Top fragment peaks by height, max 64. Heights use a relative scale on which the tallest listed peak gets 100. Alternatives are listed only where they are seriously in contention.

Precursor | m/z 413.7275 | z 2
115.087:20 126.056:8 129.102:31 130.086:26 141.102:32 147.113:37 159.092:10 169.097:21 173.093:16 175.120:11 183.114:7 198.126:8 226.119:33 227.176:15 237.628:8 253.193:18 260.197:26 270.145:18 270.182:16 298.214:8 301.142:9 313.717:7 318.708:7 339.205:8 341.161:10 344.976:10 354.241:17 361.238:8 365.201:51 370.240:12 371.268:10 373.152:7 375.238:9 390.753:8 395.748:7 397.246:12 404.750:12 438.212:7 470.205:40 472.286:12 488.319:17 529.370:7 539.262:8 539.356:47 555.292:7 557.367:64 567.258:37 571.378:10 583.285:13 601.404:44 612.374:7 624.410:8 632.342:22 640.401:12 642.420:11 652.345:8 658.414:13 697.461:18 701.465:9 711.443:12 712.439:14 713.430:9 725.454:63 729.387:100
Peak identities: y1 147.113; y2 260.197; y5 632.342; y6 729.387; y6^2 365.201; b4 438.212; b5 567.258; y1-H2O 129.102; y1-NH3 130.086; a5 539.262; internal PGW 341.161; internal GWE 373.152; internal PGWE 470.205; internal PGWEI 583.285; imm W 159.092
First choice: PPGWEIK
Confidence: 95%
Modified residues: none
Formula: C40H59N9O10
Theoretical neutral mass: 825.4385 Da
Precursor mass error: +2.4 ppm
Explained intensity: 36%
Backbone bonds with an ion: 5 of 6
Measured neutral mass: 825.440 Da
Order taken from the database: G3-W4

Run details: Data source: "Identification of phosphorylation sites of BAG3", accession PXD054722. Sample species: Homo sapiens. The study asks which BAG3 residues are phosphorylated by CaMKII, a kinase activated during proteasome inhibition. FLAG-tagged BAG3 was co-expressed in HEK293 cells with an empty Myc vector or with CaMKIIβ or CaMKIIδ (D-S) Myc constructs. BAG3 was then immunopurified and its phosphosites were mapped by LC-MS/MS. Anti-FLAG immunoprecipitation of BAG3-FLAG, SDS-PAGE, band excision, in-gel trypsin digestion; EASY-nLC 1000 nanoLC, homemade C18 column, Q Exactive Plus DDA (top 20), phospho-S/T/Y search in Proteome Discoverer 2.4. Sample conditions: strain: HEK293; material: cells; genotype: BAG3-FLAG + empty Myc vector; extract: anti-FLAG immunoprecipitate, BAG3 gel band, trypsin digest. Protease: trypsin. Frag. method: HCD.